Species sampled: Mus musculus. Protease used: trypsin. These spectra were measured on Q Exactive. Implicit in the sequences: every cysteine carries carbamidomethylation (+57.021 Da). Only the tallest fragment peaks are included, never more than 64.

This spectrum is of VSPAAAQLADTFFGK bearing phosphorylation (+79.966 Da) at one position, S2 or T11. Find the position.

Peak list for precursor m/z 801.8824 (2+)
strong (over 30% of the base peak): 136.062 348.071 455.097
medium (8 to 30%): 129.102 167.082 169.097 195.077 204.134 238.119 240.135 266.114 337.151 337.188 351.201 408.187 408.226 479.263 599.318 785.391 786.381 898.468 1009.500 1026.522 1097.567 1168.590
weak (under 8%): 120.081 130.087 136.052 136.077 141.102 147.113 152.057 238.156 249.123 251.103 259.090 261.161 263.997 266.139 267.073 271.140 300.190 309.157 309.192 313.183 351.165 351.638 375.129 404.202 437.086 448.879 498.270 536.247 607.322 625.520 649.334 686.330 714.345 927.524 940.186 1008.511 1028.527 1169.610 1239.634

Site = S2; peptide = VS[+79.9663]PAAAQLADTFFGK. Ion evidence (y(5) at 599.318, y(8) at 898.468 and y(10) at 1097.567) fits S2, not T11.

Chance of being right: 99%
Interpreted peaks: immonium F 120.08 | y(1)-H2O 129.10 | y(1)-NH3 130.09 | y(1) 147.11 | b(2)-H3PO4 169.10 | y(2) 204.13 | internal PAA 240.14 | b(2) 267.07 | internal AAQ 271.14 | b(4)-H3PO4 337.19 | y(3) 351.20 | b(5)-H3PO4 408.23 | b(6)-H3PO4 479.26 | y(4) 498.27 | y(5) 599.32 | b(7)-H3PO4 607.32 | y(6) 714.35 | y(8) 898.47 | y(9)-H2O 1008.51 | y(9)-NH3 1009.50 | y(9) 1026.52 | y(10) 1097.57 | y(11) 1168.59 | y(12) 1239.63